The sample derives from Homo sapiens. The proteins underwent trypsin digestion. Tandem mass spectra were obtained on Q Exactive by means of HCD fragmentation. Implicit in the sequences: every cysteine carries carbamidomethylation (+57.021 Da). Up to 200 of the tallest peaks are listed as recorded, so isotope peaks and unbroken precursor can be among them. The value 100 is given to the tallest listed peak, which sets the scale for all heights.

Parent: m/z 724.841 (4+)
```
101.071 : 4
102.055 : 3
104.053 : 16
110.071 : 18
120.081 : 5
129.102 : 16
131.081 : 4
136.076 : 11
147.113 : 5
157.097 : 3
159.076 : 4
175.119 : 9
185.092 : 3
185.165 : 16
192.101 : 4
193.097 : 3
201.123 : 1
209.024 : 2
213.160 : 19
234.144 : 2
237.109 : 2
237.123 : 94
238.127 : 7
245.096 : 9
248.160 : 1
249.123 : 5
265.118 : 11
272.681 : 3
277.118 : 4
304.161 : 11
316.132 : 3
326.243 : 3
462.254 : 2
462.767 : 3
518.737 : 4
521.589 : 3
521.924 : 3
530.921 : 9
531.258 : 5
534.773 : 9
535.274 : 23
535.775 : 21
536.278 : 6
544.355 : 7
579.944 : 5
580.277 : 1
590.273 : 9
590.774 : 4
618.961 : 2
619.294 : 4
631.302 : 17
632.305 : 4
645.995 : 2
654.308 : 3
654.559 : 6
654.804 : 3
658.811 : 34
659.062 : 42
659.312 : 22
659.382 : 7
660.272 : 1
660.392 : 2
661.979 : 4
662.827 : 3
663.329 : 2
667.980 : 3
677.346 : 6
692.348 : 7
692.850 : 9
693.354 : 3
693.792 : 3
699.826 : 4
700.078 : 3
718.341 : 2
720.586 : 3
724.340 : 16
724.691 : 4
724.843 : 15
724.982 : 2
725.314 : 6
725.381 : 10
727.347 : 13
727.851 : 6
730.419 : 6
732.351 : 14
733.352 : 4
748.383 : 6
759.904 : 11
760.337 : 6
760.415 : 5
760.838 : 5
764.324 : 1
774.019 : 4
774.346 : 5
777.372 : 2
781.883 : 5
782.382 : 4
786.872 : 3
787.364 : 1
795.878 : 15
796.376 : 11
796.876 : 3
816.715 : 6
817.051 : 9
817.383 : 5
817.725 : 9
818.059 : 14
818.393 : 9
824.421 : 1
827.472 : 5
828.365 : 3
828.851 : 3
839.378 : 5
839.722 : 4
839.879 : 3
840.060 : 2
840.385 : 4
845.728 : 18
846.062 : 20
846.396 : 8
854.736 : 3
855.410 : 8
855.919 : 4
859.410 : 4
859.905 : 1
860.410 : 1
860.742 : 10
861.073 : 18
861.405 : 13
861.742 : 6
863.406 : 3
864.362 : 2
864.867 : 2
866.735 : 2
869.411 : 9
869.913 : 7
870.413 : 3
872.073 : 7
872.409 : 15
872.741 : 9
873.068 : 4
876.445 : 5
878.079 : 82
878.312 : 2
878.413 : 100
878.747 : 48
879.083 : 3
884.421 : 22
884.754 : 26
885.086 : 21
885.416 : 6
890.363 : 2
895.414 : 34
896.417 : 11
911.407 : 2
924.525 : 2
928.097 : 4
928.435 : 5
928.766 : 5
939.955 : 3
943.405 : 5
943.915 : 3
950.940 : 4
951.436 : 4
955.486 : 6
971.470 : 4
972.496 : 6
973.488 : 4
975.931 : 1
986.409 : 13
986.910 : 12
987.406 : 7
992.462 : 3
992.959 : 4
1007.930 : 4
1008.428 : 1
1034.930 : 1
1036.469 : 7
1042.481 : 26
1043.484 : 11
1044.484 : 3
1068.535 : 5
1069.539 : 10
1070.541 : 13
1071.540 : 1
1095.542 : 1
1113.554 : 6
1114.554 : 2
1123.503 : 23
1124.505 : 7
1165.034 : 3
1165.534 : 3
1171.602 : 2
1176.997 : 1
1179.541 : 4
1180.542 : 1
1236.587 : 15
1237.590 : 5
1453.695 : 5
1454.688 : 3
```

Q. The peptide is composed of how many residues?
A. 24 residues in total.

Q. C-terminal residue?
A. The residue is arginine (R).

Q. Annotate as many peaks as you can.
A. y1 = 175.119, y2 = 304.161, y5 = 631.302, y6 = 732.351, y7 = 895.414, y8 = 1042.481, y9 = 1179.541, y9(2+) = 590.273, y12(2+) = 760.337, y14(2+) = 839.378, y19(3+) = 774.019, y20(3+) = 816.715, y21(3+) = 845.728, y22(3+) = 878.079, y22(4+) = 658.811, b2 = 265.118, b15(2+) = 859.410, b16(3+) = 618.961, b17(3+) = 667.980, b17-18(2+) = 992.462, b17-17(2+) = 992.959, a2 = 237.123, precursor-17(4+) = 720.586, precursor(4+) = 724.843, immonium E = 102.055, immonium H = 110.071, immonium F = 120.081, immonium Y = 136.076, a2 13C = 238.127, y9(2+) 13C = 590.774, b16(3+) 13C = 619.294, y5 13C = 632.305, y22(4+) 13C = 659.062, y22(4+) 13C2 = 659.312, y6 13C = 733.352, y12(2+) 13C = 760.838, y19(3+) 13C = 774.346, y20(3+) 13C = 817.051, y20(3+) 13C2 = 817.383, y20(3+) 13C3 = 817.725, y14(2+) 13C = 839.879, y14(2+) 13C2 = 840.385, y21(3+) 13C = 846.062, y21(3+) 13C2 = 846.396, b15(2+) 13C = 859.905, b15(2+) 13C2 = 860.410, y22(3+) 13C = 878.413, y22(3+) 13C2 = 878.747, y22(3+) 13C3 = 879.083, y7 13C = 896.417, y8 13C = 1043.484, y8 13C2 = 1044.484, y9 13C = 1180.542

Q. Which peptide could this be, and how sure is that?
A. TYPSKIEREDGTPNEHFYTPTEER (prob. 99%)